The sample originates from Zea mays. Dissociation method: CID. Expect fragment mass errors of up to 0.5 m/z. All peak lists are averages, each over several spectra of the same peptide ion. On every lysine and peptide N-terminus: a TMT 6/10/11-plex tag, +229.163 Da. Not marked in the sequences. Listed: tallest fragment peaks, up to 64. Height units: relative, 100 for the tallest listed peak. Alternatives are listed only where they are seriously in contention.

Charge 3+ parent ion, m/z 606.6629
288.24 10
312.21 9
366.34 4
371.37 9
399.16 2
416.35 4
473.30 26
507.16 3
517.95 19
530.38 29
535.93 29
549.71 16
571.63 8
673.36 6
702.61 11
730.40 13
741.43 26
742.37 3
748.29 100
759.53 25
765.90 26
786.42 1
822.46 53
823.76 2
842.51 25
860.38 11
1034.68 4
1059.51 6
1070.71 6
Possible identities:
1. M(ox)GNISPLTGTQGQIR (very high)
Monoisotopic mass: 1816.9668 Da; Intensity explained: 88%
Fragment assignments: y2 at 288.24, y7-H2O^2 at 371.37, y3 at 416.35, y4 at 473.30, b8^2 or b3-H2O at 530.38, y10^2 at 535.93, b9-H2O^2 at 549.71, b11^2 at 673.36, y6 at 702.61, b5-H2O at 730.40, y7-H2O at 741.43, b5 at 748.29, y7 at 759.53, b13^2 at 765.90, b14^2 at 822.46, y8-H2O at 842.51, y8 at 860.38, b8 at 1059.51, y10 at 1070.71